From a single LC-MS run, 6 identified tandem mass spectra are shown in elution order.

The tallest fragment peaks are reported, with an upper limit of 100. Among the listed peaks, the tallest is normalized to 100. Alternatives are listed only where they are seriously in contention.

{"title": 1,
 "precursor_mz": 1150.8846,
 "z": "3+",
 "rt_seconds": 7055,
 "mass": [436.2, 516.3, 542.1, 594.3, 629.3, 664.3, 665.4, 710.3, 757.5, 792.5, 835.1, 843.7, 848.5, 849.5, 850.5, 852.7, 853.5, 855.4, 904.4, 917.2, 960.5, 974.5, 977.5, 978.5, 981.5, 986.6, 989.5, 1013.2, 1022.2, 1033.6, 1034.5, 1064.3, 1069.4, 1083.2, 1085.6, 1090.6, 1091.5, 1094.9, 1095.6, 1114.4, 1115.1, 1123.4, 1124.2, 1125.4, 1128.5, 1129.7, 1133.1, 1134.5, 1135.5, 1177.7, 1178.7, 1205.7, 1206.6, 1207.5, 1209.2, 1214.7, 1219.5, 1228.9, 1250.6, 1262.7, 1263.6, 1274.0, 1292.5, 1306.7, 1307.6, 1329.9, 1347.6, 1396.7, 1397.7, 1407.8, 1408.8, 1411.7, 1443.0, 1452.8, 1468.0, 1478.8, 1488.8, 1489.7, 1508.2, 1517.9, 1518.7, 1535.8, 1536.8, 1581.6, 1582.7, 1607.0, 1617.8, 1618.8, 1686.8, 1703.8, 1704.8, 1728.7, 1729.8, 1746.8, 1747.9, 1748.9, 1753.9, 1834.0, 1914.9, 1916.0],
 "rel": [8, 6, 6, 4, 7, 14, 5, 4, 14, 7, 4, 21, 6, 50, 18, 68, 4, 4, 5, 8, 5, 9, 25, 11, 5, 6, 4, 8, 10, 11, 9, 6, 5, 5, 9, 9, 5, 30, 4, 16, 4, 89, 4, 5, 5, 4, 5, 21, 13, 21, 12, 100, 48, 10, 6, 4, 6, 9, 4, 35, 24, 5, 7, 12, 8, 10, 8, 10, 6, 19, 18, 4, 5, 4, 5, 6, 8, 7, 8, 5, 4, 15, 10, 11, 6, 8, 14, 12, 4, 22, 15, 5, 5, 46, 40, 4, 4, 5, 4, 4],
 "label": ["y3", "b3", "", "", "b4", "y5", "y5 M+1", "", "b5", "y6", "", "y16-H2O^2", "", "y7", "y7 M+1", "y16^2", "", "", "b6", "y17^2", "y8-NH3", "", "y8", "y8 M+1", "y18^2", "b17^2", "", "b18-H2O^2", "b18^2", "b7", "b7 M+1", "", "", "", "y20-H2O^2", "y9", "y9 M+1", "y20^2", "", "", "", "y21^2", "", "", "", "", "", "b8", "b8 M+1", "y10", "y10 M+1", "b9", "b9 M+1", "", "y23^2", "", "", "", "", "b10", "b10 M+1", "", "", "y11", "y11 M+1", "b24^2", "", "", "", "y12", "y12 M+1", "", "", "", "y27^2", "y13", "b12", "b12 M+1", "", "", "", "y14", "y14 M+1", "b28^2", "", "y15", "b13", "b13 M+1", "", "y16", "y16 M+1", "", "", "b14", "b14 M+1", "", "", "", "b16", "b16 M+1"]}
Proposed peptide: (+229.16)-QSALQM(+15.99)ETAGPEEEPAGATESLQGQDLFNR picked at isotope +1 (prob. 99%)
Calculated mass: 3448.6255 Da | Matched intensity: 81% | Taxon: Homo sapiens | Observed mass: 3449.632 Da (M+1 peak)

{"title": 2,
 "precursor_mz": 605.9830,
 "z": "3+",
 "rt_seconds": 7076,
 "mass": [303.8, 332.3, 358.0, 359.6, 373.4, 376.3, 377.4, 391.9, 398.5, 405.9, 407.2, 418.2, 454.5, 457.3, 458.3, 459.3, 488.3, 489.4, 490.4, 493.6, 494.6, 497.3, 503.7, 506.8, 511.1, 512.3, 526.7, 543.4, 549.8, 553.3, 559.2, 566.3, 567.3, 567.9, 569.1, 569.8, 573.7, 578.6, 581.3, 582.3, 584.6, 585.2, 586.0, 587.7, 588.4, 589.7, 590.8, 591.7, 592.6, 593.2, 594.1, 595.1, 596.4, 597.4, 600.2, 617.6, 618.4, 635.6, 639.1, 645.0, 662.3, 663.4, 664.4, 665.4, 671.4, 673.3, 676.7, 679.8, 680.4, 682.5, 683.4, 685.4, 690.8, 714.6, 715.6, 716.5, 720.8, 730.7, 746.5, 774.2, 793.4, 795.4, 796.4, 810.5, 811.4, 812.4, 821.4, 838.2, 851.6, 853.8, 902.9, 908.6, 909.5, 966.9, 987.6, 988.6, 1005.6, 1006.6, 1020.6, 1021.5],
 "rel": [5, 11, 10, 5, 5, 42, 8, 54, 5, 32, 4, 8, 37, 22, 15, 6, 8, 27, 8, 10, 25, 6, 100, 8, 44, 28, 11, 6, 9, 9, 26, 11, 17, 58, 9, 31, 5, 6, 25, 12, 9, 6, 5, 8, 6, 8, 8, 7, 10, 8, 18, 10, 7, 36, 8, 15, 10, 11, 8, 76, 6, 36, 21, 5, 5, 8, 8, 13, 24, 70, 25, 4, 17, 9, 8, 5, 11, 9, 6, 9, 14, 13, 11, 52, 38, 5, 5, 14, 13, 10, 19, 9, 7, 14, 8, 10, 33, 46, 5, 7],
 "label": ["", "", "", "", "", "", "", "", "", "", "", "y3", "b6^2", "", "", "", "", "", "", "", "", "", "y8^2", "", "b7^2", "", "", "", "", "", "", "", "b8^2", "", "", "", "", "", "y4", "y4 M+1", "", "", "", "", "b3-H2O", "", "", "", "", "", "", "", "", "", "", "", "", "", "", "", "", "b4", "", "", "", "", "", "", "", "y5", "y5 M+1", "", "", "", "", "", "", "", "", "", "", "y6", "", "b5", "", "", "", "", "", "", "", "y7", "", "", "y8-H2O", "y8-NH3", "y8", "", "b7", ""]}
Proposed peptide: (+229.16)-QTM(+15.99)GFPLLTYQDR picked at isotope +1 (prob. 99%)
Calculated mass: 1813.9236 Da | Matched intensity: 30% | Taxon: Homo sapiens | Observed mass: 1814.927 Da (M+1 peak)

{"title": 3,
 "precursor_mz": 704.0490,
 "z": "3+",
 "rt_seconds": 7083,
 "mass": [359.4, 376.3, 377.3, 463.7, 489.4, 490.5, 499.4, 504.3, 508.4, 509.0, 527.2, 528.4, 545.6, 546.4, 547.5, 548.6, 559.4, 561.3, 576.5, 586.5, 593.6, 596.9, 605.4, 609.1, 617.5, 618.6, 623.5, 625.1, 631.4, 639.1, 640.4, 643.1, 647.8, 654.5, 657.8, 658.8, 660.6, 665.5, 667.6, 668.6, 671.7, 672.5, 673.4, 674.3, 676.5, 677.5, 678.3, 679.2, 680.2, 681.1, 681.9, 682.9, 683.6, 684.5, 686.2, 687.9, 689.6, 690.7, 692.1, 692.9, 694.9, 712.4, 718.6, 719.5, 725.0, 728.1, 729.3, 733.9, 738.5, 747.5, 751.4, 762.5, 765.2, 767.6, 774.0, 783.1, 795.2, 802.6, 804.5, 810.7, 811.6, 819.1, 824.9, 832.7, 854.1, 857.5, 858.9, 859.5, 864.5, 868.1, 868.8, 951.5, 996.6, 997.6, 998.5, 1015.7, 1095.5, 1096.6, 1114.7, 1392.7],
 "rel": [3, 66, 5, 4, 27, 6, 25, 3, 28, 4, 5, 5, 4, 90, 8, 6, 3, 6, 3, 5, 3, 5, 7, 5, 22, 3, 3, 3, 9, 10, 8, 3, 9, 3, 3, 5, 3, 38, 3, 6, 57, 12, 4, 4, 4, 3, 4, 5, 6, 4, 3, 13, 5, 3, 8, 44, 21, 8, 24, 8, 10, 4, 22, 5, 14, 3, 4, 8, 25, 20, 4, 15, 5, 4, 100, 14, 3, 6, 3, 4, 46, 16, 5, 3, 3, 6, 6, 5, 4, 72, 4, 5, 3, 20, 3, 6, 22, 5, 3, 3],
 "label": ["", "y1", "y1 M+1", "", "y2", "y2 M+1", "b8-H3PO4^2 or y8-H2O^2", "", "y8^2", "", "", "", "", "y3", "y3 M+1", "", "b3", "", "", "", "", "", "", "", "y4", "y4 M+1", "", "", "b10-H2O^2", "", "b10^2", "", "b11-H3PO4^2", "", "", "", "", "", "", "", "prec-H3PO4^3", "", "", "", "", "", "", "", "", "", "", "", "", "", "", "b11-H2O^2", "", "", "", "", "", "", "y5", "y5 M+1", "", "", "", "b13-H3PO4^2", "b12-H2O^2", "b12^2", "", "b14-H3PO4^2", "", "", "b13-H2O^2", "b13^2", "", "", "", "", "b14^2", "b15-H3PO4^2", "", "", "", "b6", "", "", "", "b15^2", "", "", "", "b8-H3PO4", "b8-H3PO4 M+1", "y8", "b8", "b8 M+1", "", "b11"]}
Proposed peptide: (+229.16)-NQSLGQS(+79.97)APSLTAGLK(+229.16) (prob. 98%)
Calculated mass: 2109.1237 Da | Matched intensity: 67% | Taxon: Homo sapiens | Observed mass: 2109.125 Da

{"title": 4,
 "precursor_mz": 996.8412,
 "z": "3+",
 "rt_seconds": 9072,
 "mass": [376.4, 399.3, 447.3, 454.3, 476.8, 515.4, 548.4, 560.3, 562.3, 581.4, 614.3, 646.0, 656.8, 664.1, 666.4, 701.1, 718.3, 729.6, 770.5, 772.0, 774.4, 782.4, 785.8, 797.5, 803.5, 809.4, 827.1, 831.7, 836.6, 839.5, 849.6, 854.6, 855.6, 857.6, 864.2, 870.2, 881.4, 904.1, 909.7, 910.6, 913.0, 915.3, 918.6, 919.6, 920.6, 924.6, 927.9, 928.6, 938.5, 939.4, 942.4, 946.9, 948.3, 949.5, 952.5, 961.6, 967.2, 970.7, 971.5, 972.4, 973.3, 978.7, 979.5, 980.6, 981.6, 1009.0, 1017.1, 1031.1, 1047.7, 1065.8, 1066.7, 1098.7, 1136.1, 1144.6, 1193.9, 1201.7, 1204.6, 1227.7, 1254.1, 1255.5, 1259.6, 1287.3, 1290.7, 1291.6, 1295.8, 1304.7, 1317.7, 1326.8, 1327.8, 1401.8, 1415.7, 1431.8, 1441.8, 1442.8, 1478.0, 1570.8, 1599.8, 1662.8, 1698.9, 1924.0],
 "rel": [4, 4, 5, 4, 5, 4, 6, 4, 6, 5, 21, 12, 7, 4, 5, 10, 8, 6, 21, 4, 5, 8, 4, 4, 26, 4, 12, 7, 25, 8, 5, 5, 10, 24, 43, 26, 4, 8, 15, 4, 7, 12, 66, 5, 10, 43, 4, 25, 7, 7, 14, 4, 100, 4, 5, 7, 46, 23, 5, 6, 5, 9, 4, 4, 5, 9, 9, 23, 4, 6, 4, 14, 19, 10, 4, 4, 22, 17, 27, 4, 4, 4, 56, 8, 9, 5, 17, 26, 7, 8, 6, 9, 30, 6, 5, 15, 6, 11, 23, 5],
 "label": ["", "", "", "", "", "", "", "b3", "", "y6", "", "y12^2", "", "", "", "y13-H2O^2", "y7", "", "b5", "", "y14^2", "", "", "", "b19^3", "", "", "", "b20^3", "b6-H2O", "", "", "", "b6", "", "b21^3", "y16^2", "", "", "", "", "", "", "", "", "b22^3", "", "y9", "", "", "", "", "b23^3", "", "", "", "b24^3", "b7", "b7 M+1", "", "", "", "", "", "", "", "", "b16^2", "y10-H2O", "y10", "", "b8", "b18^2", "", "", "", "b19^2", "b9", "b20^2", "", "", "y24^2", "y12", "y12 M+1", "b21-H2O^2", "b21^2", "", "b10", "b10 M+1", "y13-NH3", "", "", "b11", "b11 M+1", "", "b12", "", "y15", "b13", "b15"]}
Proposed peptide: (+229.16)-WSGPLSLQEVDEQPQHPLHVTYAGA (prob. 99%)
Calculated mass: 2987.4980 Da | Matched intensity: 61% | Taxon: Homo sapiens | Observed mass: 2987.502 Da

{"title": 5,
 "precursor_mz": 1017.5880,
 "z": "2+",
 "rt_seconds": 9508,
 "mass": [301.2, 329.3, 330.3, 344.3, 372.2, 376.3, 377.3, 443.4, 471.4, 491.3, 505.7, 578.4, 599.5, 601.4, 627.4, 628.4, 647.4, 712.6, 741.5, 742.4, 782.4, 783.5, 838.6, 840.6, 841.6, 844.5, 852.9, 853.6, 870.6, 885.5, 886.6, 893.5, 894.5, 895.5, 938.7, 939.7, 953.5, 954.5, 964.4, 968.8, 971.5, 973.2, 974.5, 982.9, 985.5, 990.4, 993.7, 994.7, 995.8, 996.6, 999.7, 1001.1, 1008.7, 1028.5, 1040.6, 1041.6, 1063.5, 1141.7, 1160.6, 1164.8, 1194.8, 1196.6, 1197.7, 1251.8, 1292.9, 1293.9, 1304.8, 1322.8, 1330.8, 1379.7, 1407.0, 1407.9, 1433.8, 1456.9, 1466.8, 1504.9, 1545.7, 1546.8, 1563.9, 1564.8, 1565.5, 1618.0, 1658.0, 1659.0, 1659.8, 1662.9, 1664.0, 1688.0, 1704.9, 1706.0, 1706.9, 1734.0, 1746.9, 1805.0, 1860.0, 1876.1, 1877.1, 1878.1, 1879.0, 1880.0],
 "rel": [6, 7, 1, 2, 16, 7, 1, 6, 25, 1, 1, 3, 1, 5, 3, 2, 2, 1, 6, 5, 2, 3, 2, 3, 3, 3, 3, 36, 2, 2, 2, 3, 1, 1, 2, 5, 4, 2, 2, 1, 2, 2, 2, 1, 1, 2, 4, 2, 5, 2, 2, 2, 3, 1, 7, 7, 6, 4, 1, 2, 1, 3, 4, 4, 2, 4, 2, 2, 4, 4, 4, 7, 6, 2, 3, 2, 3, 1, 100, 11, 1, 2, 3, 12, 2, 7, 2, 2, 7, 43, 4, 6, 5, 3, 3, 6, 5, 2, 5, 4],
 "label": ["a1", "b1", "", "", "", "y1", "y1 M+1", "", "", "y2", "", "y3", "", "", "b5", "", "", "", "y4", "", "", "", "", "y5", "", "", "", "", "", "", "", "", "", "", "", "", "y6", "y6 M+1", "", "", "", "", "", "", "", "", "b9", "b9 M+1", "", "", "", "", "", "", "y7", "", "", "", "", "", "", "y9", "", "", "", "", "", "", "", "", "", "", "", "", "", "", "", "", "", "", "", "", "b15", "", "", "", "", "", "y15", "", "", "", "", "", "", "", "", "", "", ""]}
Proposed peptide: (+229.16)-VPGGSPLGVSLVYSDK(+229.16) picked at isotope +1 (prob. 90%)
Calculated mass: 2032.1610 Da | Matched intensity: 13% | Taxon: Homo sapiens | Observed mass: 2033.161 Da (M+1 peak)

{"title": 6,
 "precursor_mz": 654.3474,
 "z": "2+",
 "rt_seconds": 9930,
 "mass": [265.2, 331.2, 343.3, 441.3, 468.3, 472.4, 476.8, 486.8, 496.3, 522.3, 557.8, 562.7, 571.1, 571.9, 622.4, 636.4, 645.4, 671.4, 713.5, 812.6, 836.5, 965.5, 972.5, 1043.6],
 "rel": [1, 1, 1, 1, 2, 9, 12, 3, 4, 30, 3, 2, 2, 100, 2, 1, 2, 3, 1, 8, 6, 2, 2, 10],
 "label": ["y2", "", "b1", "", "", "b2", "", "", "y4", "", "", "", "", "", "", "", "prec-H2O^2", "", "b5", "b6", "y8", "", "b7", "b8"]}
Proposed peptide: (+229.16)-LEPGSVC(+57.02)AVF (prob. 99%)
Calculated mass: 1306.6794 Da | Matched intensity: 21% | Taxon: Homo sapiens | Observed mass: 1306.680 Da

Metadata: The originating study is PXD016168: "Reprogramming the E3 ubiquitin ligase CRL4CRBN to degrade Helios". Source organism: Homo sapiens. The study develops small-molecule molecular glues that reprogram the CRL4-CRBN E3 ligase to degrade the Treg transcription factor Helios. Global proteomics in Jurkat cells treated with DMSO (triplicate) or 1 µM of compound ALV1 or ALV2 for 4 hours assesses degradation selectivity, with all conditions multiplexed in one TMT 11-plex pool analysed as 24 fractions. Recorded for this sample: run type: fraction series; strain: Jurkat; material: cells; health: T-cell acute lymphoblastic leukemia cell line; time: 4 hours; tmt channels: vehicle (DMSO) x3, ALV1 1 µM, ALV2 1 µM; fraction: 10. The proteins underwent trypsin digestion. Note that the data were acquired on Orbitrap Fusion Lumos with CID fragmentation. Low-resolution MS/MS; allow 0.5 m/z on fragment masses.